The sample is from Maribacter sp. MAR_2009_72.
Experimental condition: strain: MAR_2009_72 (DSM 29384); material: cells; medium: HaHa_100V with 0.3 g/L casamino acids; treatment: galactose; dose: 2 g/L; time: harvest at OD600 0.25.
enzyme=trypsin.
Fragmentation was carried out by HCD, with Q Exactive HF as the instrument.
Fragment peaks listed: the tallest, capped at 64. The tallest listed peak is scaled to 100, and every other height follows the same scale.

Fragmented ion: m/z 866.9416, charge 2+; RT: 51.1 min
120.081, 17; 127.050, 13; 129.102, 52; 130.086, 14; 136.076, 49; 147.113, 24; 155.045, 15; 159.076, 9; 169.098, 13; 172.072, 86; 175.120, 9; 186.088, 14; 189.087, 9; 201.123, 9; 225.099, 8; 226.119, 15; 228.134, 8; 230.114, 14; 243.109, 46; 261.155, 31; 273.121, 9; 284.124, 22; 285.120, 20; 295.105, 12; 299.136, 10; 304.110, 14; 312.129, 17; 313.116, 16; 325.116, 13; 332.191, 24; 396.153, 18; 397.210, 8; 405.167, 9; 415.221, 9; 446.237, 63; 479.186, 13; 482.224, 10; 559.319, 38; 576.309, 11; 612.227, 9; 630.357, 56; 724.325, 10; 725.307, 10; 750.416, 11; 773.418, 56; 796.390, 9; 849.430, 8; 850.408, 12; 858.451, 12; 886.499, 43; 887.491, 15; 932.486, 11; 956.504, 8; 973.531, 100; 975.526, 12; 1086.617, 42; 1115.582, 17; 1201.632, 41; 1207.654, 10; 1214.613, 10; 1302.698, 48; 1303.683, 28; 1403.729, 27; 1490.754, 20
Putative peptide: GNASTTDLSLE(me)ALNANK (high, 90%)
Molecular formula: C71H121N21O29; Mass error: +2.7 ppm; Share of listed intensity explained: 65%; Bond coverage: 15 of 16; Precursor neutral mass: 1731.869 Da; Order not shown by the fragments: G1-N2
Fragment annotation: 129.102: y1-H2O, 130.086: y1-NH3, 147.113: y1, 155.045: b2-NH3, 159.076: AS internal, 172.072: b2, 186.088: NA internal, 189.087: ST internal, 201.123: LS internal, 225.099: b3-H2O, 228.134: LN internal, 243.109: b3, 261.155: y2, 273.121: NAS internal, 312.129: b4-H2O, 313.116: b4-NH3, 332.191: y3, 415.221: SLE(me)A internal, 446.237: y4, 559.319: y5, 630.357: y6, 773.418: y7, 886.499: y8, 956.504: y9-NH3, 973.531: y9, 1086.617: y10, 1201.632: y11, 1302.698: y12, 1403.729: y13